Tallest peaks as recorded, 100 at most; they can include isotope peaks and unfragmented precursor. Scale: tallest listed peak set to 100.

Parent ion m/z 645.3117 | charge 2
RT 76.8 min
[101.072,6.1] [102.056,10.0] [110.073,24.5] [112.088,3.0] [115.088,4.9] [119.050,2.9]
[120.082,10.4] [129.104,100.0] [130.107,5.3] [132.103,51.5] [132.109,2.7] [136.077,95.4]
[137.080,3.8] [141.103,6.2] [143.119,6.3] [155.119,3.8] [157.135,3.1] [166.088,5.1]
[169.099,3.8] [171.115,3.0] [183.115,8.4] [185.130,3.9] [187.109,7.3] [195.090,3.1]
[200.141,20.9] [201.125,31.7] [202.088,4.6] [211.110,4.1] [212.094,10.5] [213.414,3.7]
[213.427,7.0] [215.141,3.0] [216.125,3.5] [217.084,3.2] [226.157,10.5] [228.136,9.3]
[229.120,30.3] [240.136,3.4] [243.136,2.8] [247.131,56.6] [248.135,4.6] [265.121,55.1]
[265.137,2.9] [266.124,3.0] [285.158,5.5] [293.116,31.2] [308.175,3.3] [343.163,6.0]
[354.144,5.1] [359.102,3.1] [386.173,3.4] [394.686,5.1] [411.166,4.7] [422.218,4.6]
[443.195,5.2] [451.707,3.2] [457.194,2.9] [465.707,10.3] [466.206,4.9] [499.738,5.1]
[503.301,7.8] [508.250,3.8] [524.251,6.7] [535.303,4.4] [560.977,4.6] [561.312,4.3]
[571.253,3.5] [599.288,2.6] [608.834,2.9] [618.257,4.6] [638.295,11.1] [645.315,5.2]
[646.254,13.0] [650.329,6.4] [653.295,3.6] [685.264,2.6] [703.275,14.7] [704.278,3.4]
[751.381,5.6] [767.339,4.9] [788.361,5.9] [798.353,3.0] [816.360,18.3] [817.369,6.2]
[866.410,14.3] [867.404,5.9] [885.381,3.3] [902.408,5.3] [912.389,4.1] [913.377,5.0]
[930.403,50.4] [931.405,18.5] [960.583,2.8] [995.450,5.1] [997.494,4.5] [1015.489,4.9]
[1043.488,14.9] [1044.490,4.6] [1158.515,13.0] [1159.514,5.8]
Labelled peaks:
y1 132.10
y2 247.13
b2 293.12
b6 703.28
b7 816.36
b8 930.40
b8²⁺ 465.71
b9 1043.49
b10 1158.52
y2-H2O 229.12
b6-H2O 685.26
b7-H2O 798.35
b8-H2O 912.39
b8-NH3 913.38
b8-NH3²⁺ 457.19
b10-NH3²⁺ 571.25
a2 265.12
a7 788.36
a8 902.41
a9 1015.49
precursor²⁺ 645.32
internal GI-CO 143.12
internal GI 171.12
internal HG 195.09
internal IN-CO 200.14
internal ES 217.08
internal IN 228.14
internal GIN 285.16
internal HGI 308.18
internal NID 343.16
internal SEH 354.14
internal SEHG 411.17
internal HGIN 422.22
imm(E) 102.06
imm(H) 110.07
imm(Y) 136.08
imm(Y) isotope 137.08
y2 isotope 248.14
a2 isotope 266.12
b8²⁺ isotope 466.21
b6 isotope 704.28
b7 isotope 817.37
b8 isotope 931.41
b9 isotope 1044.49
b10 isotope 1159.51
Match: YESEHGINIDL [99%]
Modified residues: none
Formula: C56H84N14O21
Monoisotopic mass: 1288.5935 Da
Precursor error: +11.9 ppm
Bonds covered: 6 of 10
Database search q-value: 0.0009
Taxon: Homo sapiens

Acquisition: Sample from Homo sapiens. Note that the peptides were measured with no protease digestion. The mass spectrometer used was Q Exactive HF, with HCD as the fragmentation method.